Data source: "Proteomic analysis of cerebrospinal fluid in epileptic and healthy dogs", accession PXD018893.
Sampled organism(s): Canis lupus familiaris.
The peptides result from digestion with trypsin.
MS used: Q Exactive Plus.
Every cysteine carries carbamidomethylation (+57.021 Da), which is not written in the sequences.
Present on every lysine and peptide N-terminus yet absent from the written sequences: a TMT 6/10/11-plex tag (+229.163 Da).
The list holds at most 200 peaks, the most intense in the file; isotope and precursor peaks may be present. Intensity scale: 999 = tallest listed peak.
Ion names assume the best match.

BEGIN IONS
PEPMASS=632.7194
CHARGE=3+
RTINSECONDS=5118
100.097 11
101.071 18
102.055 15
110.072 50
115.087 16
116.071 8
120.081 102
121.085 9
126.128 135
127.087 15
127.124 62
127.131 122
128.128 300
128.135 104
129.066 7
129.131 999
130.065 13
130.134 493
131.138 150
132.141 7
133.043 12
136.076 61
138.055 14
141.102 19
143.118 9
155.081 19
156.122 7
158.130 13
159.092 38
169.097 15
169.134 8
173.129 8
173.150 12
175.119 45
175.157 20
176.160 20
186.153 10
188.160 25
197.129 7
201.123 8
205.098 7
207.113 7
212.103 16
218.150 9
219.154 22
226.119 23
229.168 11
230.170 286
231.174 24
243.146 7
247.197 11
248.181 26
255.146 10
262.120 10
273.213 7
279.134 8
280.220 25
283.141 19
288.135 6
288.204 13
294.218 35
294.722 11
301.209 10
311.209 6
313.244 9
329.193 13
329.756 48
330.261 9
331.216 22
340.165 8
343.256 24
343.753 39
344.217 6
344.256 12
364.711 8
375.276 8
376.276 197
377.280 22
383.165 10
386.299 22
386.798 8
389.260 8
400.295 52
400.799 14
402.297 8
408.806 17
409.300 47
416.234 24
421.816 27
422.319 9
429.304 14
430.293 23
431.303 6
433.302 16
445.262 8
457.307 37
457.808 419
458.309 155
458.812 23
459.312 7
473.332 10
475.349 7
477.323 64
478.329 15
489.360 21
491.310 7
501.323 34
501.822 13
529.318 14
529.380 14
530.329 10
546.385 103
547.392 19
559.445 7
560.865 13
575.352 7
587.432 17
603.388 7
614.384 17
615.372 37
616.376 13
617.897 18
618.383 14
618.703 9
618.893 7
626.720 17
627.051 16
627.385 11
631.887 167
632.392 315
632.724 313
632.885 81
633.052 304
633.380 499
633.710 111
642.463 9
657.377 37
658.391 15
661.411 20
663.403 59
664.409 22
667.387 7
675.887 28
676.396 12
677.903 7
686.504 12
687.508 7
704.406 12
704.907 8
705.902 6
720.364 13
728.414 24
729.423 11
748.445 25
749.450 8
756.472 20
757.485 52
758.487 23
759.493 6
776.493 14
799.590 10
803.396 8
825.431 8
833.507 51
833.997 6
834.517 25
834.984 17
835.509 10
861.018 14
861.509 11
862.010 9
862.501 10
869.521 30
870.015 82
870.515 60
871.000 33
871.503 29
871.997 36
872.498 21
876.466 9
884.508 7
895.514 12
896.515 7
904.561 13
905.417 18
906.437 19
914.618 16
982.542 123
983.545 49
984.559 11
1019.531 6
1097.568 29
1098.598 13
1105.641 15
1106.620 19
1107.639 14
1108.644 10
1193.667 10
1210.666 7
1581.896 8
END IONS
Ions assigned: [(129.131, "reporter ion"), (130.134, "reporter ion"), (457.808, "b4^2"), (632.724, "prec^3"), (128.128, "reporter ion"), (230.170, "whole tag"), (376.276, "y1"), (458.309, "b4^2 M+1"), (131.138, "reporter ion"), (126.128, "reporter ion"), (982.542, "y7"), (127.131, "reporter ion"), (128.135, "reporter ion"), (546.385, "y3"), (120.081, "imm F"), (127.124, "reporter ion"), (400.295, "b3^2"), (983.545, "y7 M+1"), (343.753, "b2^2"), (294.218, "b1^2"), (501.323, "b5^2"), (1097.568, "y8"), (675.887, "b8^2"), (748.445, "y5"), (231.174, "whole tag M+1"), (458.812, "b4^2 M+2"), (377.280, "y1 M+1"), (489.360, "y2"), (661.411, "y4"), (547.392, "y3 M+1"), (587.432, "b1"), (626.720, "prec-H2O^3"), (627.051, "prec-H2O^3 M+1"), (914.618, "b4"), (400.799, "b3^2 M+1"), (618.383, "b7^2"), (501.822, "b5^2 M+1"), (895.514, "y6"), (344.256, "b2^2 M+1"), (704.406, "b9^2"), (686.504, "b2"), (627.385, "prec-H2O^3 M+2"), (294.722, "b1^2 M+1"), (799.590, "b3"), (121.085, "imm F M+1"), (749.450, "y5 M+1"), (704.907, "b9^2 M+1"), (459.312, "b4^2 M+3"), (1210.666, "y9"), (559.445, "a1"), (667.387, "b8-NH3^2"), (687.508, "b2 M+1"), (896.515, "y6 M+1"), (132.141, "reporter ion M+1")]
Sequence: KVLN(deam)SFSDGLK
Est. probability: 99%
Could also be: -
Mods: deamidation on N4
Elemental formula: C78[13C]12H149N16[15N]3O24
Matched intensity: 55%
Stretches of unproven order: none